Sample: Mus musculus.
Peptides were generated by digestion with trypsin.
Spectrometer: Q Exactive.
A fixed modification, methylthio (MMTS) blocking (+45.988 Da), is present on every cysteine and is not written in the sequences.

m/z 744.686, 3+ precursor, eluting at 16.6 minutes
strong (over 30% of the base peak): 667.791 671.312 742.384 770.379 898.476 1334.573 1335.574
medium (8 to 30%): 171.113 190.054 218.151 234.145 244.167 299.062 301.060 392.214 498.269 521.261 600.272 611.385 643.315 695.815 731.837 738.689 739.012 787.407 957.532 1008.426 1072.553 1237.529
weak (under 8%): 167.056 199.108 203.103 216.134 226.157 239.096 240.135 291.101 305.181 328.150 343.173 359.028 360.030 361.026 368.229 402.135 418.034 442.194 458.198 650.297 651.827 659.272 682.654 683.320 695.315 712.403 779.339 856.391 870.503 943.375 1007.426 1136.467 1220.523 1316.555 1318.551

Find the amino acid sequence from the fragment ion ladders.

With a charge of 3+, the precursor at m/z 744.686 amounts to 2231.036 Da as a neutral molecule.

Start at 19.018 (water plus a proton) and follow the y series from the C-terminus:
y2 234.145: +215.127 = a gap that could be K + S
y3 305.181: +71.036 = A
y4 392.214: +87.033 = S
y5 521.261: +129.047 = E
y6 650.297: +129.036 = E
y7 779.339: +129.042 = E
y9 1007.426: +228.087 = a gap that could be M + P, or N + N
y10 1136.467: +129.041 = E
y11 1237.529: +101.062 = T
y12 1334.573: +97.044 = P
End of the y ladder to MH+: 897.47 = an unresolved gap

The b-ion series, read from the N-terminus, with a start of 1.007 (one proton):
b 343.173: +342.166 = a gap that could be R + W
b 458.198: +115.025 = D
b 600.272: +142.074 = possibly A + A
b 671.312: +71.040 = A
b 770.379: +99.067 = V
b 898.476: +128.097 = K

Partial sequence: [gap 342.166]D[gap 142.074]AVKPTE[gap 228.087]EEESA[gap 215.127].

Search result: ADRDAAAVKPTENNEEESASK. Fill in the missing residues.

342.166 Da is ADR, whose residues add up to 342.165.
142.074 Da is AA, whose residues add up to 142.074.
228.087 Da is NN, whose residues add up to 228.086.
215.127 Da is SK, whose residues add up to 215.127.
Its calculated mass is 2231.030 Da, and the precursor gives 2231.036.

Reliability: 99%
Explained peaks: 770.379 is b8 | 898.476 is b9 | 671.312 is b7 | 667.791 is y12^2+ | 1335.574 is y12 isotope | 742.384 is a8 | 1334.573 is y12 | 234.145 is y2 | 739.012 is prec-NH3^3+ | 1237.529 is y11 | 498.269 is b10^2+ | 392.214 is y4 | 731.837 is y13^2+ | 600.272 is b6 | 643.315 is a7 | 738.689 is prec-H2O^3+ | 171.113 is internal AV | 521.261 is y5 | 1136.467 is y10 | 1316.555 is y12-H2O | 305.181 is y3 | 779.339 is y7 | 1007.426 is y9 | 856.391 is b16^2+ | 199.108 is internal PT | 659.272 is y12-NH3^2+ | 650.297 is y6 | 216.134 is y2-H2O | 458.198 is b4 | 328.150 is internal PTE | 226.157 is internal KP | 442.194 is internal PTEN | 343.173 is b3